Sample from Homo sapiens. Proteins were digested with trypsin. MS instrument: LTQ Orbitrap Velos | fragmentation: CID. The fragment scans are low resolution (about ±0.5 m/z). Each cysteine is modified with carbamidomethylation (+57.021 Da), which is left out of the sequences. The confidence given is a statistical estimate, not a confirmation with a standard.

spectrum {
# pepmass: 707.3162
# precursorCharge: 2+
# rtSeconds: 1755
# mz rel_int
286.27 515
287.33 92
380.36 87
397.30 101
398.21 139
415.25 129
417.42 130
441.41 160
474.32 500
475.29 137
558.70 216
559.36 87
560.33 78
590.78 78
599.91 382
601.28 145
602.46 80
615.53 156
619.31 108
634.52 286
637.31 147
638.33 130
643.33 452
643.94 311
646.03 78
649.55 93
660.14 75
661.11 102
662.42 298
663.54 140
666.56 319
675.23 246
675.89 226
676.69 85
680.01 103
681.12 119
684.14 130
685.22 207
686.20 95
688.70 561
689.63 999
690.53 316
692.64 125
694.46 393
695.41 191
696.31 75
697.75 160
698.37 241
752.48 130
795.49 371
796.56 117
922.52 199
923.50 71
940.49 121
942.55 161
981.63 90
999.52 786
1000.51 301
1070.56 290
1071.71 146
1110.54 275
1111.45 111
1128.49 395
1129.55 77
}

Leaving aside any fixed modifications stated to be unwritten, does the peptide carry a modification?
Yes, modified as follows: oxidation on M7 and methylation on R14.

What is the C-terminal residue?
The residue is arginine (R).

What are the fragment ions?
286.27 = y2 +PR[+14.0157]; 417.42 = y3 +M; 474.32 = y4 +G; 637.31 = y5 +Y; 694.46 = y6 +G; 795.49 = y7 +T; 942.55 = y8 +M[+15.9949]; 999.52 = y9 +G; 1070.56 = y10 +A; 599.91 = y11^2 +Q; 643.33 = y12^2 +S; 415.25 = b5; 619.31 = b7 +GM[+15.9949]; 940.49 = b10 +TGY; 1128.49 = b12 +GM; 590.78 = y11-18^2; 397.30 = b5-18; 398.21 = b5-17; 601.28 = b7-18; 922.52 = b10-18; 1110.54 = b12-18; 698.37 = parent-18^2; 475.29 = y4+i; 695.41 = y6+i; 796.56 = y7+i; 1000.51 = y9+i; 1071.71 = y10+i; 1129.55 = b12+i

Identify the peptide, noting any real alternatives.
GASQAGM[+15.9949]TGYGMPR[+14.0157]
Match probability: 99%

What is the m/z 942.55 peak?
That's y8 at m/z 942.55, in other words the last 8 residues (MTGYGMPR), charge 1+.

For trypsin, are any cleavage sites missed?
It has none.

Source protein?
Transgelin-2 (TAGLN2, P37802), residues 183 to 196; it is shared, with other genes numbering 1.